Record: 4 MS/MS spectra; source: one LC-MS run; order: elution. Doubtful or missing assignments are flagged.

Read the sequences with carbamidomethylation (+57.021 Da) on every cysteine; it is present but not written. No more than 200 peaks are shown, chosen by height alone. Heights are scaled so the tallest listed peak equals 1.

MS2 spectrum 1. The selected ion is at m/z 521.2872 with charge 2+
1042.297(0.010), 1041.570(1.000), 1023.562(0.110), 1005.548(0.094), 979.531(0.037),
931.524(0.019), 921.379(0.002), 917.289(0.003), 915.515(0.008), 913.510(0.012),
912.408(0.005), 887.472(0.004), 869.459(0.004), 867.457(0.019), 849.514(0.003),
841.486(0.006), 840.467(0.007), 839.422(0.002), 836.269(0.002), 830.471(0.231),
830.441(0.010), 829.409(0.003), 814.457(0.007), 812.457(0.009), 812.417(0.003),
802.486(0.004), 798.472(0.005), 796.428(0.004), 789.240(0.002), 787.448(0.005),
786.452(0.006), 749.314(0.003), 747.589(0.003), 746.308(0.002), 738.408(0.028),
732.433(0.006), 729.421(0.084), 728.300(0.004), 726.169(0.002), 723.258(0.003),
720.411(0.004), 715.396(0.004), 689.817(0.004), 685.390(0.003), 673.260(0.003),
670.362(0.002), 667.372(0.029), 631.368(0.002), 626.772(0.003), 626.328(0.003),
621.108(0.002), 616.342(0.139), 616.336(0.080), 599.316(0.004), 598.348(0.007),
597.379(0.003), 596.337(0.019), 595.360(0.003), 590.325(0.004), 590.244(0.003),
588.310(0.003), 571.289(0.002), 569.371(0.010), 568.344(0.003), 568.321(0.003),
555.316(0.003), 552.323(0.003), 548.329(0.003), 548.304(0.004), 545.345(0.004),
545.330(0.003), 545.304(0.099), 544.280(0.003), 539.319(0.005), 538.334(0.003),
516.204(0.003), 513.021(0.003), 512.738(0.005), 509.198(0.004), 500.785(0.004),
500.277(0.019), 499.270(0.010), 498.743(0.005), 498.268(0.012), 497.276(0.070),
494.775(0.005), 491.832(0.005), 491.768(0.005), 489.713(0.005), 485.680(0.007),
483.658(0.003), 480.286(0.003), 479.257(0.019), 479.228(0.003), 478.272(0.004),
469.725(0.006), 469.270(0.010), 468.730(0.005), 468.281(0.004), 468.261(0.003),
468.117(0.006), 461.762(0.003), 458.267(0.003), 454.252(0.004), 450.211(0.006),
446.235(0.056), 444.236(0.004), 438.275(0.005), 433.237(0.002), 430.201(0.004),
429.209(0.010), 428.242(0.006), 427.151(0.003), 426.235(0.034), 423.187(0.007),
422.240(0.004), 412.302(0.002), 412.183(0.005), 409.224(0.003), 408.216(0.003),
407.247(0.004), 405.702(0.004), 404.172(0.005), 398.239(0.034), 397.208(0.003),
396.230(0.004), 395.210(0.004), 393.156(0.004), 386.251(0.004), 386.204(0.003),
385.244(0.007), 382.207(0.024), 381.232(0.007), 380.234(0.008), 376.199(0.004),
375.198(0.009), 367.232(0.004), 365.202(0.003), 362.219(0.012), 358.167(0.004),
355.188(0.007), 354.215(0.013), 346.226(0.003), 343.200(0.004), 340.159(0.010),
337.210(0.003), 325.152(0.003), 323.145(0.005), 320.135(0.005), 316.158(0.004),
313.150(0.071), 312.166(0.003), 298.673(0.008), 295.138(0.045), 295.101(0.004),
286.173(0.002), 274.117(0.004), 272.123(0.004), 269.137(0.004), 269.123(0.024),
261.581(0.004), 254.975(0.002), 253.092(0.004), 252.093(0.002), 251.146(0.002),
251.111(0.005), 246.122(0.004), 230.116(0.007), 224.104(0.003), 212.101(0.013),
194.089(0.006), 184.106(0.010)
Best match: QT(-18.01)TIAVAAER (85%)
PTMs: dehydration on T2
Mass error: -1.5 ppm
Assigned peaks: 1041.570 precursor, 830.471 y8, 616.342 y6, 545.304 y5, 729.421 y7, 313.150 b3, 497.276 b5, 446.235 y4, 295.138 b3-H2O, 426.235 b4, 398.239 a4, 667.372 b7, 738.408 b8, 479.257 b5-H2O, 867.457 b9, 596.337 b6, 212.101 b2, 913.510 y9, 184.106 a2, 429.209 y4-NH3, 812.457 y8-H2O, 375.198 y3, 385.244 TIAV internal, 194.089 b2-H2O, 599.316 y6-NH3, 358.167 y3-NH3, 720.411 b8-H2O, 272.123 AAE internal, 386.251 TIAV internal iso1, 376.199 y3 iso1, 568.344 a6, 408.216 b4-H2O, 286.173 TIA internal

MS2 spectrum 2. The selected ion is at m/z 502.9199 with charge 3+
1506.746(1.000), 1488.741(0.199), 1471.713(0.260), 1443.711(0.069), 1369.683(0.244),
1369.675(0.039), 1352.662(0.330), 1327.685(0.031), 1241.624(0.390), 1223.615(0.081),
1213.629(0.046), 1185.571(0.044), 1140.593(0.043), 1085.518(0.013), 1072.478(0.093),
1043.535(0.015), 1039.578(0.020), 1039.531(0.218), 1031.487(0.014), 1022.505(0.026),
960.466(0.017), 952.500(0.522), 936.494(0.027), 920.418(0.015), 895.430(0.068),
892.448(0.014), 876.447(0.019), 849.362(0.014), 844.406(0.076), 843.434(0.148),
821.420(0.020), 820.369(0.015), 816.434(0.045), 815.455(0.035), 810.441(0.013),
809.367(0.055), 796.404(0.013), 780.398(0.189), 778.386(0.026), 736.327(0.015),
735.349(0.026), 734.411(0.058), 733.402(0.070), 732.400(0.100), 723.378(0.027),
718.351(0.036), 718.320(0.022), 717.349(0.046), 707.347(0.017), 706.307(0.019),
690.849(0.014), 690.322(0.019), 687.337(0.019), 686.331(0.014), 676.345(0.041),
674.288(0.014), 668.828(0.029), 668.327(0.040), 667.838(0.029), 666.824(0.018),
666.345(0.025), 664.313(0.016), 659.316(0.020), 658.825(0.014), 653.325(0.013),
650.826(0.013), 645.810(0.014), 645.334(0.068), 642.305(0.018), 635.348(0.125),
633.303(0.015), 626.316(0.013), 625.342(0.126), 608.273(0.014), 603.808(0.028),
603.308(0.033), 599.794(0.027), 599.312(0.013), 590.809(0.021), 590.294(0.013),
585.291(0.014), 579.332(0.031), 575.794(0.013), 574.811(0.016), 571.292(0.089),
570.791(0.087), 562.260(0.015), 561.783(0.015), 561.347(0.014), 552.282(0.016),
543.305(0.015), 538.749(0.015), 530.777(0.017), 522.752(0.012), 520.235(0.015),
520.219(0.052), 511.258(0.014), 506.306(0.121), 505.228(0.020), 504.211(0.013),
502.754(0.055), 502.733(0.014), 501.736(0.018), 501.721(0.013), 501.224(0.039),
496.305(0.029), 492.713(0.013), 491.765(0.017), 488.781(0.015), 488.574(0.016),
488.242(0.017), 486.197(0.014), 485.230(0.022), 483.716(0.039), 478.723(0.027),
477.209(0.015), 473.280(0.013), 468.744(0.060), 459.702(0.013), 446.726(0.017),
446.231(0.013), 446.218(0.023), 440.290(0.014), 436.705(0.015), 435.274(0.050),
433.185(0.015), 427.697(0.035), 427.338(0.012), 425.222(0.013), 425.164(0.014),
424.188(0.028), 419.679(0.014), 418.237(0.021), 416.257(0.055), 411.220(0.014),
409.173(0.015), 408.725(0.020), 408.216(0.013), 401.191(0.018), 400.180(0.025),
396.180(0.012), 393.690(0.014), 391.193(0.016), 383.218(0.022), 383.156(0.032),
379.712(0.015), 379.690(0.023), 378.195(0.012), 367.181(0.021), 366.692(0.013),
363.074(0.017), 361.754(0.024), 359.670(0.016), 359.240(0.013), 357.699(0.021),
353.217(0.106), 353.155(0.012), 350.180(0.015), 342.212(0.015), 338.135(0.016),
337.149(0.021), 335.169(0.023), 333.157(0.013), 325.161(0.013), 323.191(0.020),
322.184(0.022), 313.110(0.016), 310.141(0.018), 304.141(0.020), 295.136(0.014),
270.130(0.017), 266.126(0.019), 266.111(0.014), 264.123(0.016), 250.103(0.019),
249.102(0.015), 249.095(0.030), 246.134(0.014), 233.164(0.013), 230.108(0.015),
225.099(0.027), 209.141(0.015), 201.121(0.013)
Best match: HQTTSHT(-18.01)PEALFR (45%); HQTTS(-18.01)HTPEALFR (40%)
Localization is not certain.
Assigned peaks, assuming the first: 1506.746 precursor, 952.500 y8, 1241.624 y11, 1352.662 y12-NH3, 1369.683 y12, 1039.531 y9, 635.348 y5, 506.306 y4, 732.400 y6, 1072.478 b10, 571.292 y10++ iso1, 570.791 y10++, 1223.615 y11-H2O, 733.402 y6 iso1, 734.411 y6 iso2, 435.274 y3, 1185.571 b11, 1140.593 y10, 676.345 y12-H2O++, 501.224 b9++, 815.455 y7, 427.697 b8-H2O++, 249.095 b2-NH3, 225.099 SH internal, 1022.505 y9-NH3, 322.184 y2, 418.237 y3-NH3, 357.699 y6-H2O++, 266.126 b2, 310.141 T(-18.01)PE internal, 666.824 b12++, 436.705 b8++, 561.783 y10-H2O++, 511.258 y9-H2O++, 674.288 b6-H2O, 492.713 b9-NH3++, 501.721 b9++ iso1, 408.216 y7++

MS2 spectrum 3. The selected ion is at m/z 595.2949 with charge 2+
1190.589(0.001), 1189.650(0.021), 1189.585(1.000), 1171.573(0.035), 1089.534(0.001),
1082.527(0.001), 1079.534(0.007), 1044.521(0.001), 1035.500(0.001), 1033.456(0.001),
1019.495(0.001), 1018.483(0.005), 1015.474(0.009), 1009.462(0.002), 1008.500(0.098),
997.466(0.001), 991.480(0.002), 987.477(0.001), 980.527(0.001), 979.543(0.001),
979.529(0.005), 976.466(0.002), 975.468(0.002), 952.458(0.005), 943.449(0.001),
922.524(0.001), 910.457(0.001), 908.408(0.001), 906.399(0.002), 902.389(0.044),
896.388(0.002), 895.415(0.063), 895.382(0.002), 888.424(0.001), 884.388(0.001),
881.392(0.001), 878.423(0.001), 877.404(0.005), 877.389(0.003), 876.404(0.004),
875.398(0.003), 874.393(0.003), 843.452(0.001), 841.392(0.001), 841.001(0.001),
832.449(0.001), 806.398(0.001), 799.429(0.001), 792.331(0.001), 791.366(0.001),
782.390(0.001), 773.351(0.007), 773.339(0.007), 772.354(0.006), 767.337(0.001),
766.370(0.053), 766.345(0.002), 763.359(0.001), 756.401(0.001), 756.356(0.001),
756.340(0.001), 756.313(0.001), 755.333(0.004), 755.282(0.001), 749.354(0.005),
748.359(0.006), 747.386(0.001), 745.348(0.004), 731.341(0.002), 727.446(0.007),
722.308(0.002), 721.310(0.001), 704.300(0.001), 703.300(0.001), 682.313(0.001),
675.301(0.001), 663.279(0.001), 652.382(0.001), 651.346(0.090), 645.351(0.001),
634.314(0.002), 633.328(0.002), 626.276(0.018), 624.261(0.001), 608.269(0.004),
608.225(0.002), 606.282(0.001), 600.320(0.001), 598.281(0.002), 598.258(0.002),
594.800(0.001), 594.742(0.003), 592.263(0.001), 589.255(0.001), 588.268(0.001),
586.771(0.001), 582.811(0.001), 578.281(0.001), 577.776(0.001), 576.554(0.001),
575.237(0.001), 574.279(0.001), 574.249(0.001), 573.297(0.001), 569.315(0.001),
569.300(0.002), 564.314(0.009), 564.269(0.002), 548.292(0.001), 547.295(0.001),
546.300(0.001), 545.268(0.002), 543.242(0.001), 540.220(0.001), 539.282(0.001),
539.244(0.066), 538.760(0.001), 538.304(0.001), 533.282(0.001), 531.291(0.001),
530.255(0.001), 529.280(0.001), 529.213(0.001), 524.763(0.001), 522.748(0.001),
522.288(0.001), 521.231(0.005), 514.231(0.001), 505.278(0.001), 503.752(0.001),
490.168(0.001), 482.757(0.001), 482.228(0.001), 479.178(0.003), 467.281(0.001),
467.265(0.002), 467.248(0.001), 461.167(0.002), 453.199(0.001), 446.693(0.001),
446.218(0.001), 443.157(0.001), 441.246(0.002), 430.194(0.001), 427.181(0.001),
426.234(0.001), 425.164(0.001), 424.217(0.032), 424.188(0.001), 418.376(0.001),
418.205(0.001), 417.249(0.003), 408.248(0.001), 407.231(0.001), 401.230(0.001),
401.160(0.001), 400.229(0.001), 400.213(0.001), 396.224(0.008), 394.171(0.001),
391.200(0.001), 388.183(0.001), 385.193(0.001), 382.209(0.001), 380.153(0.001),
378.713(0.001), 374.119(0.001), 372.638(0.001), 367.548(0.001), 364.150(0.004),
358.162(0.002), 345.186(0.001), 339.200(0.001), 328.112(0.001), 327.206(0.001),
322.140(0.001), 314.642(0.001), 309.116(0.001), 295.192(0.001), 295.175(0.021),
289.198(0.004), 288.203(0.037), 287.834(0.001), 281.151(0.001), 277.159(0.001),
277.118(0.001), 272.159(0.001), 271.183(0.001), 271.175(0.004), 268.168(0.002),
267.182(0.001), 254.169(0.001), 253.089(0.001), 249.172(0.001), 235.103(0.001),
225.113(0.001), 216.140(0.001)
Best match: no confident match

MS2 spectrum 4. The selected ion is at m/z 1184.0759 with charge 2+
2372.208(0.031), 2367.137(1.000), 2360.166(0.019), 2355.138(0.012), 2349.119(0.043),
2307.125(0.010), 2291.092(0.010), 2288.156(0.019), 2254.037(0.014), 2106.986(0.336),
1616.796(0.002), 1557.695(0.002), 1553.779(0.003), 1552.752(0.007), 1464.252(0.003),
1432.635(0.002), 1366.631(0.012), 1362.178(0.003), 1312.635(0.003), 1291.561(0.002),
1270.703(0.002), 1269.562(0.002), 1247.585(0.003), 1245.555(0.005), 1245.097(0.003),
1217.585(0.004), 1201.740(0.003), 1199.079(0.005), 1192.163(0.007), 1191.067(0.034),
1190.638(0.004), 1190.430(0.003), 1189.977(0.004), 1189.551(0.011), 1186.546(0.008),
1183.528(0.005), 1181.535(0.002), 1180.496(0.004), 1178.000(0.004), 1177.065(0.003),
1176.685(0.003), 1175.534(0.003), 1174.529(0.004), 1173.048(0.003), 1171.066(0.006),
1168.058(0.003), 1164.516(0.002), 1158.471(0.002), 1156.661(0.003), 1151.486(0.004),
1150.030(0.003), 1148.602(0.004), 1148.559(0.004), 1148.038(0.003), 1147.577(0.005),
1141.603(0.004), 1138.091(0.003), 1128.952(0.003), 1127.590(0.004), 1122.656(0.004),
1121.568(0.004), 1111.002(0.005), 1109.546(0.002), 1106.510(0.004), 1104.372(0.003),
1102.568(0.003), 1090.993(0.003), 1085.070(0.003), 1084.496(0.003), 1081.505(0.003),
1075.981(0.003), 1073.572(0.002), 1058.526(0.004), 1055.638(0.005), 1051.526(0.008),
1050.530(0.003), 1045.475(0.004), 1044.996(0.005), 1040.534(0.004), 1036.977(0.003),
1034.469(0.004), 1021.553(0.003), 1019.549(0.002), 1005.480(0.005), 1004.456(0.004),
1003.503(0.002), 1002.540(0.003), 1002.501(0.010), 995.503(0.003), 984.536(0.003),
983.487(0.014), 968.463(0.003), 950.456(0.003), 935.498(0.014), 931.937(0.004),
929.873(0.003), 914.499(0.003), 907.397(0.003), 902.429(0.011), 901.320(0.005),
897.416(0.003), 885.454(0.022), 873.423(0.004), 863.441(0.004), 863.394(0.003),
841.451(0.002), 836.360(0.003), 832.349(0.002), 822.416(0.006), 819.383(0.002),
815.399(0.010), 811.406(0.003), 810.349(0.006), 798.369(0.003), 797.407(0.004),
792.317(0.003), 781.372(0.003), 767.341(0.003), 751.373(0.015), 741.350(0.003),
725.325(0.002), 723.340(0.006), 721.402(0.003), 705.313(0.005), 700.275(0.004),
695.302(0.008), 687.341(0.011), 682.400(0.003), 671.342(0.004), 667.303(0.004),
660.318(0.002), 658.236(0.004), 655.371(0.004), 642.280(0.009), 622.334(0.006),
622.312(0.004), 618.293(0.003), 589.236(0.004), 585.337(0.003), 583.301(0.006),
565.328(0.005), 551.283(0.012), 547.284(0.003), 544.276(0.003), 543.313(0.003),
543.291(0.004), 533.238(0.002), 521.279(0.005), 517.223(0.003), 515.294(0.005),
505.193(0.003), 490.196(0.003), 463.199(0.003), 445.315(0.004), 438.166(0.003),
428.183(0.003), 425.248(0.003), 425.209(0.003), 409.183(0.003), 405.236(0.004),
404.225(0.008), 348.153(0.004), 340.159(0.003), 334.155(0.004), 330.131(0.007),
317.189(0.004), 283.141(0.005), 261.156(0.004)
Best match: IFPGQGSQSVGMGADLAEAFSAAR (90%)
PTMs: none
Mass error: +2.0 ppm
Assigned peaks: 2367.137 precursor, 2106.986 y22, 751.373 y7, 983.487 b10-H2O, 935.498 y9, 2254.037 y23, 1366.631 y14, 551.283 y5, 1189.551 b12, 902.429 b9, 687.341 b7, 815.399 b8, 404.225 y4, 1552.752 y16, 622.334 y6, 822.416 y8, 515.294 a5, 1044.996 y22-H2O++, 1005.480 y21++, 1045.475 y22-NH3++, 317.189 y3, 1058.526 b11, 1121.568 y11, 261.156 b2, 348.153 EAF internal, 543.291 b5, 340.159 PGQG internal, 1050.530 y10, 798.369 b8-NH3, 1432.635 b15

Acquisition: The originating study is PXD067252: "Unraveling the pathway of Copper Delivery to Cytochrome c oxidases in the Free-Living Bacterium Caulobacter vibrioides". Taxon: Caulobacter vibrioides NA1000. The sample: strain: NA1000; material: whole cells. The peptides come from proteins digested with trypsin. MS used: timsTOF Pro.